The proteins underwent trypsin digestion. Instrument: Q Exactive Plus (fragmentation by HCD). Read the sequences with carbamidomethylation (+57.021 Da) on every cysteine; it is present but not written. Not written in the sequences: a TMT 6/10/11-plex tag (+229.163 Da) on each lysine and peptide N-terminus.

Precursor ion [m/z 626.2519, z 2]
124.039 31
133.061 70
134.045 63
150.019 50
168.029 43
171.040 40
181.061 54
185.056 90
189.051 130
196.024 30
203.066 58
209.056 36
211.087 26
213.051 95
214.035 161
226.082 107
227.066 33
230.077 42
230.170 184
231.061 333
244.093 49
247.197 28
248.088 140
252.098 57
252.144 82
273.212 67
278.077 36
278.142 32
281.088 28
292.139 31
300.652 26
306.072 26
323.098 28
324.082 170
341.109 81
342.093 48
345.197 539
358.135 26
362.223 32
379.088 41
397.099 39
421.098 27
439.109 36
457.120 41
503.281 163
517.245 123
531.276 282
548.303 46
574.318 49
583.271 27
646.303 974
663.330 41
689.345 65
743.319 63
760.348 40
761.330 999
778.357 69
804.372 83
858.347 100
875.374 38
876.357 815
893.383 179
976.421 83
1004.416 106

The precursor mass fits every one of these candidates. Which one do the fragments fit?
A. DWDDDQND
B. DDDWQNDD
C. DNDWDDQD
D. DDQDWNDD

A, peptide DWDDDQND. Counting the matched b and y ions gives 8 for A, 3 for B, 4 for C and 2 for D.

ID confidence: secure, 99%
Peak identities: y1 = 134.045; y2-H2O = 230.077; tag ion = 230.170; y2-NH3 = 231.061; DQ internal = 244.093; y2 = 248.088; b1 = 345.197; y3-H2O = 358.135; a2 = 503.281; b2 = 531.276; b3 = 646.303; b4-H2O = 743.319; b4 = 761.330; b5-H2O = 858.347; b5 = 876.357; a6 = 976.421; b6 = 1004.416